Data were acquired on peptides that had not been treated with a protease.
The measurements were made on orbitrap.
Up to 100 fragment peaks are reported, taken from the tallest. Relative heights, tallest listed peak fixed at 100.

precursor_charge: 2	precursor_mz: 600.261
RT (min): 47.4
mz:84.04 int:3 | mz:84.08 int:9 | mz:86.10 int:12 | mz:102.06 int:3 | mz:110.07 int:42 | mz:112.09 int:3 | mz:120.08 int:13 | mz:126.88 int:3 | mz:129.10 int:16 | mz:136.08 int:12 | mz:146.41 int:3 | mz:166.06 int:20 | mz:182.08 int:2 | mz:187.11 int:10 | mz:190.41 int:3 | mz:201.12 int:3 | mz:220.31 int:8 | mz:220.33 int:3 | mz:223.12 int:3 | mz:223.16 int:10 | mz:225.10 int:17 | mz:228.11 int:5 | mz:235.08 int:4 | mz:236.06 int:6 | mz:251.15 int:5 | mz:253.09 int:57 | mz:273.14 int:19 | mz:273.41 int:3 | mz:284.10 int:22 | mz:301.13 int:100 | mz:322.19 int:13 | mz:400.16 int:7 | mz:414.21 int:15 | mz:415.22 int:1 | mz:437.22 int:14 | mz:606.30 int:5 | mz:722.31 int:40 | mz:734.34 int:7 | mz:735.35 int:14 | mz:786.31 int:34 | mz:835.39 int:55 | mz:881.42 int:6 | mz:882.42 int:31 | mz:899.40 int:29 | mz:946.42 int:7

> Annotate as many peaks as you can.
86.10 is immonium L/I, 110.07 is immonium H, 112.09 is immonium R-NH3, 120.08 is immonium F, 136.08 is immonium Y, 201.12 is internal-IS, 223.16 is internal-HI-CO, 251.15 is internal-HI, 273.14 is a2, 301.13 is b2, 322.19 is y2, 414.21 is b3, 437.22 is y3, 722.31 is y6-CH4SO, 786.31 is y6, 835.39 is y7-CH4SO, 899.40 is y7

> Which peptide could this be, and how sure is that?
  YHISM(+15.99)DDRF [0.95]

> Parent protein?
Kinesin-associated protein 3 (KIFAP3, Q92845), residues 408 to 416.

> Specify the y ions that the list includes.
y2, y3, y6 and y7.